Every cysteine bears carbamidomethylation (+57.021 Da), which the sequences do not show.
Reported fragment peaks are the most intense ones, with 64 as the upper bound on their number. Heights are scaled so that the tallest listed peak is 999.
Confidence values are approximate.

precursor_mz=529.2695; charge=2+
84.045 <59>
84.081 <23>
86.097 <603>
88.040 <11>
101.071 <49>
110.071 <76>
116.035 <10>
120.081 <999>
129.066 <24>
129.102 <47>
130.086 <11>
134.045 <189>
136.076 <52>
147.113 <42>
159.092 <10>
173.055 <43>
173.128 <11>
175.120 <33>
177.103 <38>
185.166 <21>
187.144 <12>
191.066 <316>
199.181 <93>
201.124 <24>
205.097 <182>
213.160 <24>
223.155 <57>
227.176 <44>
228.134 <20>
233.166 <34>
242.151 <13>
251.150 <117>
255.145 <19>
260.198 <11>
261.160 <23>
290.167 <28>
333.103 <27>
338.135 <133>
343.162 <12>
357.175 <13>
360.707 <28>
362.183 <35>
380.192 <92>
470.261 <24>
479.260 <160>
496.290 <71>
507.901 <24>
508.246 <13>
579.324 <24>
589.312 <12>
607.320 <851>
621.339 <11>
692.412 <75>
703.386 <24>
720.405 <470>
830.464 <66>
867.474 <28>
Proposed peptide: HIEVQIFGD
Conf.: 99%
Mods: none; Monoisotopic mass: 1056.5240 Da; Matched intensity: 86%; Bond coverage: 7 of 8; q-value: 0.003; Precursor neutral mass: 1056.524 Da
Peak assignments: 134.045 is y1+; 191.066 is y2+; 338.135 is y3+; 251.150 is b2+; 380.192 is b3+; 479.260 is b4+; 607.320 is b5+; 720.405 is b6+; 360.707 is b6++; 867.474 is b7+; 116.035 is y1-H2O+; 173.055 is y2-H2O+; 362.183 is b3-H2O+; 589.312 is b5-H2O+; 223.155 is a2+; 579.324 is a5+; 692.412 is a6+; 177.103 is int FG-CO; 205.097 is int FG; 228.134 is int VQ; 233.166 is int IF-CO; 242.151 is int QI; 261.160 is int IF; 357.175 is int EVQ; 470.261 is int IEVQ; 84.045 is immonium E-H2O; 86.097 is immonium L/I; 88.040 is immonium D; 101.071 is immonium Q; 110.071 is immonium H; 120.081 is immonium F

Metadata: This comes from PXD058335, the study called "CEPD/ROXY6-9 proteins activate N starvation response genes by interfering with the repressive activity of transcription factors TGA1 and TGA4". The sample under study is from Arabidopsis thaliana. Experimental condition: strain: Col-0; material: root; treatment: biotin 150 µM, 1 h; extract: streptavidin pull-down of biotinylated proteins. Protein cleavage by trypsin. Acquisition instrument: Q Exactive HF. Peaks come from MaxQuant's processed lists, in which most multiply charged fragments are given as 1+.